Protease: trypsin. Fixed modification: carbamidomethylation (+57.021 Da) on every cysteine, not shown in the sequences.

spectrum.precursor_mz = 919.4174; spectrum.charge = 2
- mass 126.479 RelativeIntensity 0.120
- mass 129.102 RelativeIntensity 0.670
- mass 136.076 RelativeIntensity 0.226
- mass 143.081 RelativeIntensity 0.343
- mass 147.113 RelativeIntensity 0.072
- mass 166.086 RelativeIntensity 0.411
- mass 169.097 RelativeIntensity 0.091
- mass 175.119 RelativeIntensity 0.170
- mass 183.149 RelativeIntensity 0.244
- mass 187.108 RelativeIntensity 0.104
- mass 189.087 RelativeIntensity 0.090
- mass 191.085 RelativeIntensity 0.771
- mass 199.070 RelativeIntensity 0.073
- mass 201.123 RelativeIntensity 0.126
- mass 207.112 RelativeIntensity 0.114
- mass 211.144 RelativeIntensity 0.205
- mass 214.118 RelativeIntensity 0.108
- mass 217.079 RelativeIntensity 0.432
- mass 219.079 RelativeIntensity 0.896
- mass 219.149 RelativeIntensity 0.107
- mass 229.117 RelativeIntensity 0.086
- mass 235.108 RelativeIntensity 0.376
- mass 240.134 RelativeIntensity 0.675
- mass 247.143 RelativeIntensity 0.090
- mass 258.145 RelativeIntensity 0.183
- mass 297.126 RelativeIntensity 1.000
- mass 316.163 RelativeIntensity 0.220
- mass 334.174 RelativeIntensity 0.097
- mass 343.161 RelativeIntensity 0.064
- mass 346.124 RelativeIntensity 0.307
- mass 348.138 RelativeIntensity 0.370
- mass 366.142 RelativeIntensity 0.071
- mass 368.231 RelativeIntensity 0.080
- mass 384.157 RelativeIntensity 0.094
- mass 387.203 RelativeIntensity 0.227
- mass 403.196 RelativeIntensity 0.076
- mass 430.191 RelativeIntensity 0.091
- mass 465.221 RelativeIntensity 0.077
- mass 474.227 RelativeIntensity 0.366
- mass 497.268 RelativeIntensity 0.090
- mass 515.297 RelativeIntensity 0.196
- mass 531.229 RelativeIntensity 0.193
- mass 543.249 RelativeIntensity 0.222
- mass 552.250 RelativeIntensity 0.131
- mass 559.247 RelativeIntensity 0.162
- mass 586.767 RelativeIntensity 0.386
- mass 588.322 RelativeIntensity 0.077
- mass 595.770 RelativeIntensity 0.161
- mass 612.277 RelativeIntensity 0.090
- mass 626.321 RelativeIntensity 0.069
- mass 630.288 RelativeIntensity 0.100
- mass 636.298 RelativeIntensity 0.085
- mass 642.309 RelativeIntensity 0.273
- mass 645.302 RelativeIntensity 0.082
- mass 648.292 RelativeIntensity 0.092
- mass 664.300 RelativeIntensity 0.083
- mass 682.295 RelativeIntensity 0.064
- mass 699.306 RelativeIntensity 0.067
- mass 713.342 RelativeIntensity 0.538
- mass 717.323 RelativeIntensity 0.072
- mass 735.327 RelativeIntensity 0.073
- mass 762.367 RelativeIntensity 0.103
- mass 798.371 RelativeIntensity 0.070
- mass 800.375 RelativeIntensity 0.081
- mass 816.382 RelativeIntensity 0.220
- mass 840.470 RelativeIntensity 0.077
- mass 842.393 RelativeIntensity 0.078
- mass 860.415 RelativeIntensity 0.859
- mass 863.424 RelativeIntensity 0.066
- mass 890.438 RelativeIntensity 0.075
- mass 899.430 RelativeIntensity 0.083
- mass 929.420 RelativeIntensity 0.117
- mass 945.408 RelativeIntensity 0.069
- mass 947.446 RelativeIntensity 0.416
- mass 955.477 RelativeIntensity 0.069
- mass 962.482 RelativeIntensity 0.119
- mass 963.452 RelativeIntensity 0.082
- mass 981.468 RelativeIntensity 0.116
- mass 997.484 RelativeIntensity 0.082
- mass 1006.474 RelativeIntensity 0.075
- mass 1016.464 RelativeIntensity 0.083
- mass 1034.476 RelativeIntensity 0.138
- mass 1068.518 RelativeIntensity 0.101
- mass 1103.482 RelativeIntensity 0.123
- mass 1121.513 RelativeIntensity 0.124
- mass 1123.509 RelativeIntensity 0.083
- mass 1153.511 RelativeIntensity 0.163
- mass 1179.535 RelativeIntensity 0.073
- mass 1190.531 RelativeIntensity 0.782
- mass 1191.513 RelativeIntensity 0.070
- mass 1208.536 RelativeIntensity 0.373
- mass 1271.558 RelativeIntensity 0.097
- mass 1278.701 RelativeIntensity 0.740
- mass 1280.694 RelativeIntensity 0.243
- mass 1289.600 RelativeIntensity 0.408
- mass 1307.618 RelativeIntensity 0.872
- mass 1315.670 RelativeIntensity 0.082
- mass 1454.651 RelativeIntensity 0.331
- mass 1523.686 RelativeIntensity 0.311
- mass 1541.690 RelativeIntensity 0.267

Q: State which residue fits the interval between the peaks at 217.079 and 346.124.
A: Taking the difference yields 129.045, in agreement with glutamate (E), residue mass 129.043.

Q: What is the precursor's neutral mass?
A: Computed: 1836.820 Da. Method: (m/z − 1.00728) × 2.

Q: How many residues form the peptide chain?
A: The peptide is 17 residues long.

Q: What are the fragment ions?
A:
166.086 y1 +F
297.126 y2 +M
384.157 y3 +S
531.229 y4 +F
630.288 y5 +V
717.323 y6 +S
217.079 b2 +SE
346.124 b3 +E
474.227 b4 +K
642.309 b6 +PA
713.342 b7 +A
860.415 b8 +F
947.446 b9 +S
1034.476 b10 +S
1121.513 b11 +S
1208.536 b12 +S
1307.618 b13 +V
1541.690 b15 +FS
366.142 y3-H2O
612.277 y5-H2O
699.306 y6-H2O
199.070 b2-H2O
842.393 b8-H2O
929.420 b9-H2O
465.221 b9-H2O++
1016.464 b10-H2O
1103.482 b11-H2O
552.250 b11-H2O++
1190.531 b12-H2O
1191.513 b12-NH3
595.770 b12-H2O++
1289.600 b13-H2O
645.302 b13-H2O++
1523.686 b15-H2O
762.367 b15-H2O++
189.087 a2
143.081 int AA
169.097 int PA
187.108 int SV
191.085 int SM-CO
207.112 int FS-CO
219.079 int SM
219.149 int VF-CO
235.108 int FS
240.134 int PAA
247.143 int VF
258.145 int EK
316.163 int SVF-H2O
334.174 int SVF
368.231 int KPAA
387.203 int PAAF

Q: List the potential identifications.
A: SEEKPAAFSSSSVFSMF - high

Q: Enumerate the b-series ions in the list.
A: b2, b3, b4, b6, b7, b8, b9, b10, b11, b12, b13 and b15.